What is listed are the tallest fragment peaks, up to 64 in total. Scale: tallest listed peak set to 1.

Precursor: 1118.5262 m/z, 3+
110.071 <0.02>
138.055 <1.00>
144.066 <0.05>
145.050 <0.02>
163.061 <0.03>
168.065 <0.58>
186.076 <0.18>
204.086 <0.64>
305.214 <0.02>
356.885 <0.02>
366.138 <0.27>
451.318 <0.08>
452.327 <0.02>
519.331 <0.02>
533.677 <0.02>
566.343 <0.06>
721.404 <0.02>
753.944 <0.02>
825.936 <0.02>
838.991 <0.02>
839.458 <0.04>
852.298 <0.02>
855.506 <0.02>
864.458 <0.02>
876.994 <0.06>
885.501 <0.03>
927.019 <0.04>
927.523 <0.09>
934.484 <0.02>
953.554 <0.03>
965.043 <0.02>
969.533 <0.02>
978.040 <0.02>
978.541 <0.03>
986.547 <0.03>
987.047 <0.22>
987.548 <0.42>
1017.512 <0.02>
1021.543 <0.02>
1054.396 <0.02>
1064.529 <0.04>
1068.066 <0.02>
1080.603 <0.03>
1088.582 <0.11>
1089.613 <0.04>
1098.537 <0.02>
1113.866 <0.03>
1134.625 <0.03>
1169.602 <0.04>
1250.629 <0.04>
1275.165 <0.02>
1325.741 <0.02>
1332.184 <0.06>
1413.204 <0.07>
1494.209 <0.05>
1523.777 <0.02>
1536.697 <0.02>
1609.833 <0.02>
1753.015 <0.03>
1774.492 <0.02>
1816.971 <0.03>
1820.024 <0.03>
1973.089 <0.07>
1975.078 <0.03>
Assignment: [TMTpro]-N[Glycan:HexNAc3Hex6]VTAQIC[Carbamidomethyl]IDK[TMTpro] with an M+2 precursor
Match confidence: 0.90
Mods: a TMTpro tag on the N-terminus, an N-glycan of composition HexNAc3Hex6 on N1, carbamidomethylation on C7 and a TMTpro tag on K10; Formula: C124[13C]14H233N19[15N]4O68S; Explained intensity: 76%; Bond coverage: 4 of 9; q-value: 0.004; Species: Homo sapiens
Explained peaks:
138.055	HexNAc fragment
144.066	HexNAc fragment
168.065	HexNAc-2H2O
186.076	HexNAc-H2O
204.086	HexNAc
305.214	intact tag
366.138	HexHexNAc
451.318	y1
566.343	y2
839.458	y4
885.501	Y0(2+)
987.047	Y1(2+)
987.548	Y1(2+) isotope
1080.603	y6
1088.582	Y2(2+)
1134.625	y7-NH3
1169.602	Y3(2+)
1250.629	Y4(2+)
1973.089	Y1

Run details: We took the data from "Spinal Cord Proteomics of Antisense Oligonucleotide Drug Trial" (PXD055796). Derived from Homo sapiens. Conditions of this sample: run type: fraction series; material: spinal cord tissue; extract: high-pH reversed-phase peptide fraction; fraction: 86. Proteins were proteolysed with trypsin. Mass spectrometer: Orbitrap Astral. Fragmentation method: HCD.